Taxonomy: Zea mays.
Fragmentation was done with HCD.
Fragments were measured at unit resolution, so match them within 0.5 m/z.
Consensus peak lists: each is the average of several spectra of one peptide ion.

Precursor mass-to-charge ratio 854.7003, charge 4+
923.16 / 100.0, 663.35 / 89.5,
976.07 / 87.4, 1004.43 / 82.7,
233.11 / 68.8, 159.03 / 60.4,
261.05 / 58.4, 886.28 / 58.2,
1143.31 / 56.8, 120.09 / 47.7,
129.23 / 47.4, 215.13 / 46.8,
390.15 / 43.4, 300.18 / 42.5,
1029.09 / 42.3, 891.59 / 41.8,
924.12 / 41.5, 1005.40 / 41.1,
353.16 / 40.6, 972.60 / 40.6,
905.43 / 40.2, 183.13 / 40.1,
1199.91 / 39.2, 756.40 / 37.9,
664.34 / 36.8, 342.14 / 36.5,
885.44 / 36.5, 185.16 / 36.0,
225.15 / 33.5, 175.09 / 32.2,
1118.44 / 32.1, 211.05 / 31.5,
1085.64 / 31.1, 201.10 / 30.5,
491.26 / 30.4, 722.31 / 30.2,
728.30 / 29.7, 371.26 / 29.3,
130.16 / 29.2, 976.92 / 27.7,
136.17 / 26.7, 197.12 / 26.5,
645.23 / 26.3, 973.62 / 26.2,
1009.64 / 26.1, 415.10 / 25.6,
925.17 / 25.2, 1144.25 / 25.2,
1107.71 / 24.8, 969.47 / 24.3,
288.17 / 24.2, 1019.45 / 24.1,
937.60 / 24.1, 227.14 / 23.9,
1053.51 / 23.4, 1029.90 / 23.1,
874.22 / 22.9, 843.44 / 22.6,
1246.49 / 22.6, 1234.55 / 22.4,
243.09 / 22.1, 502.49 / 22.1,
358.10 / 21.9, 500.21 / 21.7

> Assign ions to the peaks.
y17^2+ = 923.16 | y7 = 663.35 | y27^3+ = 976.07 | y10 = 1004.43 | a2 = 233.11 | b2 = 261.05 | y21^2+ = 1143.31 | imm F = 120.09 | b3 = 390.15 | y19^2+ = 1029.09 | y10 iso1 = 1005.40 | y18^2+ = 972.60 | b8 = 905.43 | y3^2+ = 183.13 | y22^2+ = 1199.91 | y7 iso1 = 664.34 | y20^2+ = 1085.64 | b4 = 491.26 | imm Y = 136.17 | b6 = 645.23 | y28^3+ = 1009.64 | b11 or b22-H2O^2+ = 1246.49 | b2-H2O = 243.09

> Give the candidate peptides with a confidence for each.
  M[+15.9949]LETPGPYLLDIIVPHQEHVLPMIPSGGAFK - 0.99

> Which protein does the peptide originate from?
Acetolactate synthase 1, chloroplastic (ALS1, Q41768), residues 596 to 626.